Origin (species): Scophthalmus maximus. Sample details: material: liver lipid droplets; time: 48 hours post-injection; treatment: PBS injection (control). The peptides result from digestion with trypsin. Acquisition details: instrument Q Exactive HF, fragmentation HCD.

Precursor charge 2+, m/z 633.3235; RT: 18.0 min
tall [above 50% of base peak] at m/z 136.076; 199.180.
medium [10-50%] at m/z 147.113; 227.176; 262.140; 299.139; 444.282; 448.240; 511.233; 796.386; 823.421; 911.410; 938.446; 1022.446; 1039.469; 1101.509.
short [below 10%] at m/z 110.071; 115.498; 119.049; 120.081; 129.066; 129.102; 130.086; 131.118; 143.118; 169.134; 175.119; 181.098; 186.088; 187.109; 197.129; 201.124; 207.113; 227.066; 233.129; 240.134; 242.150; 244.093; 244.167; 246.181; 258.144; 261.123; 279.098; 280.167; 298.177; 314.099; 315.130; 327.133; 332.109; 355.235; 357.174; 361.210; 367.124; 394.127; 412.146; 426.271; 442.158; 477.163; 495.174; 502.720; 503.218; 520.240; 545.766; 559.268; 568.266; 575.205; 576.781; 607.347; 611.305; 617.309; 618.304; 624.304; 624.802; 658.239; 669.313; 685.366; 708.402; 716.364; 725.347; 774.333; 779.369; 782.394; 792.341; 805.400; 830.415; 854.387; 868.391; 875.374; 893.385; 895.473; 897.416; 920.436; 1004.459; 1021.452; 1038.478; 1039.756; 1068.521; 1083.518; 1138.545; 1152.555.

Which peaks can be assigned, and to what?
y1-H2O (129.102), y1-NH3 (130.086), Y immonium (136.076), y1 (147.113), internal-AN (186.088), internal-SV (187.109), a2 (199.180), b2 (227.176), internal-LQ (242.150), internal-QD (244.093), y2 (262.140), internal-QDA (315.130), b3 (355.235), internal-LQD (357.174), y3 (361.210), y4 (448.240), y9-H2O 2+ (511.233), y9 2+ (520.240), y10-NH3 2+ (568.266), y10 2+ (576.781), y5 (611.305), y6 (725.347), y7 (796.386), y8 (911.410), y9-H2O (1021.452), y9-NH3 (1022.446), y9 (1039.469), y10 (1152.555)

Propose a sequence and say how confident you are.
  LLQDANYSVDK	0.99
Apparently also in the isolation window: YYDDTYPTVK (2+, m/z 632.79): y2 (246.181), b2 (327.133), b3 (442.158), y4 (444.282), y5 (607.347), b5 (658.239), y7 (823.421), y8 (938.446), y9 (1101.509)